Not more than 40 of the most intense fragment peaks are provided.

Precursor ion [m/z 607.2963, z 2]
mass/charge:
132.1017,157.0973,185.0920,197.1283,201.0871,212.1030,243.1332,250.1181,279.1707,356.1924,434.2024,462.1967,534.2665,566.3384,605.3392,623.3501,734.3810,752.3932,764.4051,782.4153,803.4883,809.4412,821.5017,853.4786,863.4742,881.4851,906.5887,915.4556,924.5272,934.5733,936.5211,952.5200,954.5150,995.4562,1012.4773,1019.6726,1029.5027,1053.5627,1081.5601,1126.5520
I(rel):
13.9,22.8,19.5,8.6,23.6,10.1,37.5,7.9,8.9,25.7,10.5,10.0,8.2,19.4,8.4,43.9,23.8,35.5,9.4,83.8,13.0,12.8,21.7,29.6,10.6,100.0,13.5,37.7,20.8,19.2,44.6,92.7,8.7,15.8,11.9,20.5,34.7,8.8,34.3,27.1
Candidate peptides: {"SPNYEGPLHSL": 0.99}
PTMs: none
Formula: C54H80N14O18
Precursor error: +0.4 ppm
Explained intensity: 34%
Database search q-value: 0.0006
Species: Homo sapiens
Observed mass: 1212.578 Da
Ions assigned: y1 at 132.1017, a2 at 157.0973, b2 at 185.0920, y3 at 356.1924, a4 at 434.2024, b4 at 462.1967, y6-H2O at 605.3392, y6 at 623.3501, y7-H2O at 734.3810, y7 at 752.3932, y8 at 915.4556, b9 at 995.4562, y9-NH3 at 1012.4773, y9 at 1029.5027, y10 at 1126.5520

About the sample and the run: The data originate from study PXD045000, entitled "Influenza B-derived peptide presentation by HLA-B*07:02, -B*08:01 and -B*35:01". Source organism: Homo sapiens. Recorded for this sample: strain: C1R.B*07:02; material: B-lymphoblastoid cells; genotype: transfected with HLA-B*07:02; treatment: uninfected; extract: HLA class I peptides immunopurified with W6/32 antibody; fraction: pool 8. Keep in mind that nobody digested this sample with a protease before measuring it. The data come from Q Exactive.